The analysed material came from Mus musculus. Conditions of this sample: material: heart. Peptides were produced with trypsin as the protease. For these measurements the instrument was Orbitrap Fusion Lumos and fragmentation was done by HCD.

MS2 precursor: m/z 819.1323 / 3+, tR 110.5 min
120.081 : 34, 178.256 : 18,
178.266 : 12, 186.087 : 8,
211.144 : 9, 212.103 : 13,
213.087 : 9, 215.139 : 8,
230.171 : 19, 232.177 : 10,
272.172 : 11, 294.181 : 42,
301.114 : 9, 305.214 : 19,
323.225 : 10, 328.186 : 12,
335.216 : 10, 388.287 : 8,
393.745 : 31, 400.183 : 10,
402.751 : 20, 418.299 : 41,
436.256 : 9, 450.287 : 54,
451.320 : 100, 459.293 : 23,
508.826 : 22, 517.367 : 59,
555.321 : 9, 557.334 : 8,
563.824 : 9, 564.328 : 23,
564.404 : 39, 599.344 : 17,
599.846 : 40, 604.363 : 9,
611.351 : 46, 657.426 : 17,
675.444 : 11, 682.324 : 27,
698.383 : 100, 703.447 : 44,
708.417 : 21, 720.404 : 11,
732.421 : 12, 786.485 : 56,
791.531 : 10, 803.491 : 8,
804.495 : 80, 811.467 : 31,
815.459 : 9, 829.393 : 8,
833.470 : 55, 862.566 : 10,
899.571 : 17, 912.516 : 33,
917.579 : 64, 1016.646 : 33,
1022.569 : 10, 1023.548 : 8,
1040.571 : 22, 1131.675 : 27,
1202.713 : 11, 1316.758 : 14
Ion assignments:
451.320 y1
611.351 y2
698.383 y3
811.467 y4
912.516 y5
1040.571 y6
418.299 b1
517.367 b2
703.447 b3
804.495 b4
917.579 b5
1016.646 b6
1131.675 b7
1202.713 b8
1316.758 b9
1022.569 y6-H2O
1023.548 y6-NH3
786.485 b4-H2O
899.571 b5-H2O
186.087 AN internal
215.139 TL internal
301.114 DAN internal
328.186 LVD internal
400.183 VDAN internal
305.214 tag ion
Proposed sequence: [TMTpro]-LVWTLVDANVQTLSC[Carbamidomethyl]K[TMTpro]
Confidence: confident, 99%
Calculated monoisotopic mass: 2454.3802 Da | Explained intensity: 55% | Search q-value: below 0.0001 | Protein match: Titin (Ttn, A2ASS6) | Precursor neutral mass: 2454.375 Da